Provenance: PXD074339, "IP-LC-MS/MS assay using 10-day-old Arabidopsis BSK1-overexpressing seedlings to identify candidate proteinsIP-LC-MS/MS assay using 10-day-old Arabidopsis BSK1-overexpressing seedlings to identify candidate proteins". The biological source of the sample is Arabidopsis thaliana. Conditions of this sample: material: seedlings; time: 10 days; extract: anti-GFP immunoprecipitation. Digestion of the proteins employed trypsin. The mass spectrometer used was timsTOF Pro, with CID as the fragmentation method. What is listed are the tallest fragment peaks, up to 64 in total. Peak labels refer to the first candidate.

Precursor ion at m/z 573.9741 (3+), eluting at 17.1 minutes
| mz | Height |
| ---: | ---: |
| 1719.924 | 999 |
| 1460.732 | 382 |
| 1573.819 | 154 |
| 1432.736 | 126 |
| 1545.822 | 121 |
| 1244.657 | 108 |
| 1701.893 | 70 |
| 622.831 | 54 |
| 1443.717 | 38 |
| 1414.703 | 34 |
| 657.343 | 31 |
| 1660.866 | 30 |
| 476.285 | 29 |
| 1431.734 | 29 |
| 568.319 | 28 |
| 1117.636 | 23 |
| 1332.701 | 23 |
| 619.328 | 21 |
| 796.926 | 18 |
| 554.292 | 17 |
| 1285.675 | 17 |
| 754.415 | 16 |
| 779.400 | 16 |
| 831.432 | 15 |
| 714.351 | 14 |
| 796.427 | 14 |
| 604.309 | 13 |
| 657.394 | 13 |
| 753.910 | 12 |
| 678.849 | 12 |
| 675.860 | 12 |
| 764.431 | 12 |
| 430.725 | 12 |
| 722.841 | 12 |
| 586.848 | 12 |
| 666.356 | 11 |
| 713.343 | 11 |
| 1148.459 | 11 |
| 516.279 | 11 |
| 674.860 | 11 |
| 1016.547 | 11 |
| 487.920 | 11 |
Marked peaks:
- y9, 1117.636
- y12++, 753.910
- b6++, 430.725
- b7, 1016.547
- b9, 1244.657
- b9++, 622.831
- b11, 1460.732
- b12, 1573.819
- b10-H2O++, 657.343
- b11-NH3, 1443.717
- a11, 1432.736
- a12, 1545.822
- prec, 1719.924
- y12++ isotope, 754.415
Rank 1: [Carbamidomethyl]-RPYEKERLDSELK (65%)